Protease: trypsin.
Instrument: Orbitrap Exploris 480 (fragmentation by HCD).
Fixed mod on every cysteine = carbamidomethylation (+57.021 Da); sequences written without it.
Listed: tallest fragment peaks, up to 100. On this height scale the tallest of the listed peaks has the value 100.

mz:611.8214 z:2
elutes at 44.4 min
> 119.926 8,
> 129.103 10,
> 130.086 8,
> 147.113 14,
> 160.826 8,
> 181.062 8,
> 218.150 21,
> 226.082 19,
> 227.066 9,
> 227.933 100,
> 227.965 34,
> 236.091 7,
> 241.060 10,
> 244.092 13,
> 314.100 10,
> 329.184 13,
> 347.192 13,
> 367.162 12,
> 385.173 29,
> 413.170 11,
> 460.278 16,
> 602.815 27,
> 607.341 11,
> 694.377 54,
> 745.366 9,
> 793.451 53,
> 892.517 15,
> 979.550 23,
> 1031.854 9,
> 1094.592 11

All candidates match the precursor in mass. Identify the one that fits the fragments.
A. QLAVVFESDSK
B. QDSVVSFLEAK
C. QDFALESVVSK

(B)
For the b and y ions, the match counts are 2 for A, 11 for B and 4 for C.

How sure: 99%
Peak assignments: 129.103 is y1-H2O | 130.086 is y1-NH3 | 147.113 is y1 | 218.150 is y2 | 226.082 is b2-H2O | 227.066 is b2-NH3 | 244.092 is b2 | 314.100 is b3-NH3 | 329.184 is y3-H2O | 347.192 is y3 | 413.170 is b4-NH3 | 460.278 is y4 | 602.815 is precursor-H2O 2+ | 607.341 is y5 | 694.377 is y6 | 745.366 is b7-H2O | 793.451 is y7 | 892.517 is y8 | 979.550 is y9 | 1094.592 is y10